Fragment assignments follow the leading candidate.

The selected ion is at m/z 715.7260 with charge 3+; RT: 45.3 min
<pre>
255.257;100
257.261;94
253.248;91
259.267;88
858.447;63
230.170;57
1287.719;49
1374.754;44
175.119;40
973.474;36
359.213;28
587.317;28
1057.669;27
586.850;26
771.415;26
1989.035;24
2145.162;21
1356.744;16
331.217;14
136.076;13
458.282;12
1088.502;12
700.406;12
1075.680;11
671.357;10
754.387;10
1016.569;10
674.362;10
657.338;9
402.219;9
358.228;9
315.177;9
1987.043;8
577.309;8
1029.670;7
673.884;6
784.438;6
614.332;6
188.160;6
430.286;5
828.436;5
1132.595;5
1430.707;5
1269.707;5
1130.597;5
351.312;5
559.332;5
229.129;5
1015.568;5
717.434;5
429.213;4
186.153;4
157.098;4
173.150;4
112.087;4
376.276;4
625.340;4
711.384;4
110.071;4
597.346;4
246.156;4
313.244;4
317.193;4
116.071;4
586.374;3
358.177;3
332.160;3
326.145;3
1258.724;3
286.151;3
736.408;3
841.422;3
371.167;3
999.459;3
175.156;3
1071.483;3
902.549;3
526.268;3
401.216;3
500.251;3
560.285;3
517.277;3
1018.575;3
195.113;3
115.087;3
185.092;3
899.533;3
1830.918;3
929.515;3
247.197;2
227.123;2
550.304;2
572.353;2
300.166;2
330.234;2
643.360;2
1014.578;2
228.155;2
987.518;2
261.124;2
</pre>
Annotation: imm. R-NH3 = 112.087, imm. Y = 136.076, int. SP-CO = 157.098, y1 = 175.119, int. SP = 185.092, int. PP = 195.113, y2-NH3 = 229.129, intact tag = 230.170, y2 = 246.156, int. PY = 261.124, y3-NH3 = 300.166, y3 = 317.193, a1 = 331.217, int. PYA = 332.160, int. PPY = 358.177, b1 = 359.213, int. PPYA = 429.213, a2 = 430.286, b2 = 458.282, int. PPYAA = 500.251, int. PPPYA = 526.268, a3 = 559.332, y5-NH3 = 560.285, y5 = 577.309, int. LK[TMT6plex]N[Deamidated] = 586.374, b6(2+) = 586.850, y6-NH3 = 657.338, y6 = 674.362, b4 = 700.406, b9(2+) = 736.408, y7-NH3 = 754.387, y7 = 771.415, y8-NH3 = 841.422, y8 = 858.447, y9 = 973.474, a5 = 1029.670, b5 = 1057.669, y10-NH3 = 1071.483, y10 = 1088.502, b7-H2O = 1269.707, b7 = 1287.719, b8-H2O = 1356.744, b8 = 1374.754, parent = 2145.162
Hits:
1. [TMT6plex]-EVELK[TMT6plex]N[Deamidated]DSPPPYAAR - almost certain
Error: +2.0 ppm
Bond coverage: 12 of 14
Taxon: Pisum sativum

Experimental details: This sample is of Lathyrus oleraceus subsp. oleraceus origin. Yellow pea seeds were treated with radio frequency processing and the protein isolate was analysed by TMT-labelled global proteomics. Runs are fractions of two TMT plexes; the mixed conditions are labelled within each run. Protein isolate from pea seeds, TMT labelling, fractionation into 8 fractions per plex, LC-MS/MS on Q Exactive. Conditions of this sample: material: seed protein isolate. Peptides were generated by digestion with trypsin. The instrument was Q Exactive.